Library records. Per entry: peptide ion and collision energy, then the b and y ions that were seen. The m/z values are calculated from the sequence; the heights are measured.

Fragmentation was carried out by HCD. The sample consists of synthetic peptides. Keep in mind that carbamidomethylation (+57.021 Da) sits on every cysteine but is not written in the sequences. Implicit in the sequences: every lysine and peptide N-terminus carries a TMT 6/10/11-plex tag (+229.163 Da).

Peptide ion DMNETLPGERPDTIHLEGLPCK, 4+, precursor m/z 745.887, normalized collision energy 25
317.183: 24 y3²⁺
373.725: 1 y4²⁺
376.276: 6 y1
523.299: 1 y7²⁺
536.306: 3 y2
591.829: 2 y8²⁺
633.359: 64 y3
645.986: 16 b15³⁺
683.681: 9 b16³⁺
726.695: 22 b17³⁺
745.702: 100 b18³⁺
783.397: 35 b19³⁺
792.880: 3 b12²⁺
803.465: 9 y5
843.404: 2 b13²⁺
899.946: 12 b14²⁺
932.507: 7 y6
968.475: 7 b15²⁺
1024.543: 2 y16²⁺
1025.017: 3 b16²⁺
1045.591: 3 y7
1089.539: 1 b17²⁺
1118.049: 2 b18²⁺
1174.591: 8 b19²⁺

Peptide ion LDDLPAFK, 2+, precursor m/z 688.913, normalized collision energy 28
343.254: 14 b1
376.276: 14 y1
458.281: 28 b2
523.344: 8 y2
573.308: 100 b3
594.381: 3 y3
686.392: 48 b4
691.434: 62 y4
804.518: 61 y5
854.482: 5 b6
919.545: 15 y6
1001.551: 6 b7
1034.572: 8 y7

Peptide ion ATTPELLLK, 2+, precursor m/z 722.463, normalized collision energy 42
301.207: 75 b1
358.268: 2 y4²⁺
376.276: 100 y1
402.255: 78 b2
489.360: 61 y2
503.303: 72 b3
602.444: 32 y3
715.528: 24 y4
729.398: 59 b5
842.482: 43 b6
844.570: 7 y5
941.623: 50 y6
955.566: 26 b7
1042.671: 7 y7
1068.650: 8 b8
1143.719: 5 y8

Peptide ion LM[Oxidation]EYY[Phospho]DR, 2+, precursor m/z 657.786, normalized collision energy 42
175.119: 100 y1
290.146: 8 y2
343.254: 34 b1
490.290: 4 b2
533.176: 5 y3
619.332: 8 b3
696.239: 19 y4
782.396: 3 b4
825.281: 3 y5

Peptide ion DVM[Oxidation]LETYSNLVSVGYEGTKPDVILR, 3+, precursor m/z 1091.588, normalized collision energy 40
175.119: 47 y1
288.203: 8 y2
345.197: 79 b1
401.287: 10 y3
444.266: 48 b2
500.355: 100 y4
535.350: 3 y7²⁺
591.301: 44 b3
614.385: 16 y9²⁺
615.382: 5 y5
678.906: 3 y10²⁺
704.385: 22 b4
712.435: 39 y6
760.438: 9 y11²⁺
788.948: 11 y12²⁺
833.428: 41 b5
838.483: 9 y13²⁺
881.999: 9 y14²⁺
931.533: 4 y15²⁺
934.475: 32 b6
1069.693: 6 y7
1088.612: 3 y18²⁺
1097.539: 9 b7
1184.571: 6 b8
1227.762: 30 y9
1298.614: 12 b9
1329.690: 3 b20²⁺
1356.805: 15 y10
1519.868: 8 y11
1576.890: 28 y12
1675.958: 7 y13
1762.990: 15 y14
1862.058: 4 y15

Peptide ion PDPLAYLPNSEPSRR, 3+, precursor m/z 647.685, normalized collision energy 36
175.119: 62 y1
258.156: 29 y4²⁺
322.677: 2 y5²⁺
331.220: 2 y2
366.193: 6 y6²⁺
418.252: 1 y3
423.215: 2 y7²⁺
442.250: 86 b2
471.741: 54 y8²⁺
515.305: 22 y4
528.283: 12 y9²⁺
539.303: 16 b3
609.815: 5 y10²⁺
644.347: 7 y5
645.333: 5 y11²⁺
652.387: 30 b4
701.875: 3 y12²⁺
723.424: 100 b5
731.379: 6 y6
750.402: 97 y13²⁺
845.422: 7 y7
883.967: 11 b14²⁺
886.487: 73 b6
942.475: 47 y8
999.571: 26 b7
1055.559: 4 y9
1218.623: 3 y10
1289.660: 2 y11
1426.742: 3 b11

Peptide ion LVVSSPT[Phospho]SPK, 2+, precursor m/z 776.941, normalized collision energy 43
343.254: 100 b1
376.276: 39 y1
442.323: 84 b2
473.328: 73 y2
541.391: 36 b3
560.361: 17 y3
628.423: 24 b4
715.455: 12 b5

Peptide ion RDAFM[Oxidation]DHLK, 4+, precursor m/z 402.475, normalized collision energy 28
193.639: 1 b1²⁺
245.184: 7 y2²⁺
251.153: 15 b2²⁺
286.671: 1 b3²⁺
313.713: 13 y3²⁺
360.206: 2 b4²⁺
371.226: 2 y4²⁺
373.513: 18 b7³⁺
376.276: 100 y1
411.208: 4 b8³⁺
433.723: 2 b5²⁺
444.744: 4 y5²⁺
489.360: 49 y2
491.237: 33 b6²⁺
518.278: 4 y6²⁺
553.797: 4 y7²⁺
559.766: 31 b7²⁺

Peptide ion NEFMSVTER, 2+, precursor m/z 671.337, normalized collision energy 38
175.119: 100 y1
304.162: 8 y2
344.213: 26 b1
405.209: 7 y3
473.256: 37 b2
504.278: 3 y4
591.310: 8 y5
620.324: 35 b3
722.350: 8 y6
751.365: 26 b4
838.397: 35 b5
869.419: 16 y7
937.465: 10 b6
998.461: 7 y8
1038.513: 5 b7